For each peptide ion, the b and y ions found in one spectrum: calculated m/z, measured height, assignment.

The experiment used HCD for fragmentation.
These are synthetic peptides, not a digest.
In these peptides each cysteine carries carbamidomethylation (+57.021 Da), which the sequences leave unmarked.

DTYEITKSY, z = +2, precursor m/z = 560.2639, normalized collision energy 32
182.081|63 y1
217.082|77 b2
269.113|49 y2
306.174|2 y5 2+
380.145|21 b3
397.208|100 y3
452.227|11 y7 2+
498.256|98 y4
509.188|37 b4
611.340|98 y5
622.272|5 b5
740.383|66 y6
903.446|29 y7
938.447|7 b8

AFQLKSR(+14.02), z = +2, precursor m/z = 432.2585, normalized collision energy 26
189.135|8 y1
219.113|36 b2
276.167|24 y2
323.206|47 y5 2+
347.171|40 b3
396.740|86 y6 2+
404.262|61 y3
460.255|5 b4
517.346|100 y4
645.404|100 y5
792.473|3 y6

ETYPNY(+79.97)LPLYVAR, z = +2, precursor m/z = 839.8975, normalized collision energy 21
175.119|1 y1
246.156|3 y2
345.224|4 y3
394.161|1 b3
508.288|3 y4
643.321|100 y10 2+
718.425|16 y6
724.852|28 y11 2+
831.509|4 y7
848.286|1 b6
961.370|3 b7
1074.538|2 y8
1188.581|2 y9
1285.634|9 y10

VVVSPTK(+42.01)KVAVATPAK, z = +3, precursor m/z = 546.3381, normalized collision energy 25
199.144|19 b2
298.213|3 b3
315.203|2 y3
487.287|1 y5
586.356|2 y6
626.885|23 y12 2+
657.393|3 y7
670.401|34 y13 2+
719.935|100 y14 2+
756.461|1 y8
769.469|7 y15 2+

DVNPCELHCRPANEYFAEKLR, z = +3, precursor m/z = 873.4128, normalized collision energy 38
175.119|100 y1
215.103|49 b2
288.203|10 y2
329.146|11 b3
416.298|25 y3
545.341|10 y4
616.378|12 y5
747.397|17 y12 2+
763.446|14 y6
827.412|46 y13 2+
895.941|49 y14 2+
926.509|19 y7
952.483|45 y15 2+
1017.005|39 y16 2+
1097.020|47 y17 2+
1145.546|76 y18 2+
1202.568|17 y19 2+
1337.685|19 y11